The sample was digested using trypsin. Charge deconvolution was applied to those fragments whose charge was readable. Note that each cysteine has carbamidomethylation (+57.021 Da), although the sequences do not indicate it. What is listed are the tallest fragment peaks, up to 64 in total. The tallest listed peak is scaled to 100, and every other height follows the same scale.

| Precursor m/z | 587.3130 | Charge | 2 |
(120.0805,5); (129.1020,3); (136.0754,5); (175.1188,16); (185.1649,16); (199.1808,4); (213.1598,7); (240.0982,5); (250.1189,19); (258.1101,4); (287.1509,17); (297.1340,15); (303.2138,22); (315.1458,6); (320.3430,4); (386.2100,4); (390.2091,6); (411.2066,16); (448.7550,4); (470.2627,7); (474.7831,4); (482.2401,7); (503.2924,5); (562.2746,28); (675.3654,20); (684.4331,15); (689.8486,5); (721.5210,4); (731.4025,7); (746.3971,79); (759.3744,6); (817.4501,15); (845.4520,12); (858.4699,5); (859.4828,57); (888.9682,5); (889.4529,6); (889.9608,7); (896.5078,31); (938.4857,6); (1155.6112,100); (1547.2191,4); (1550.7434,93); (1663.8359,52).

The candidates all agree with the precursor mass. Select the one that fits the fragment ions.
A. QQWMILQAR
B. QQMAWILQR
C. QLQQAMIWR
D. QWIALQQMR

Choice D, QWIALQQMR.

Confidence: near certain
Labelled peaks: 746.3971 [y6]; 859.4828 [y7]; 562.2746 [y4]; 675.3654 [y5]; 287.1509 [a2]; 175.1188 [y1]; 411.2066 [b3-NH3]; 297.1340 [b2-H2O]; 482.2401 [b4-NH3]; 315.1458 [b2]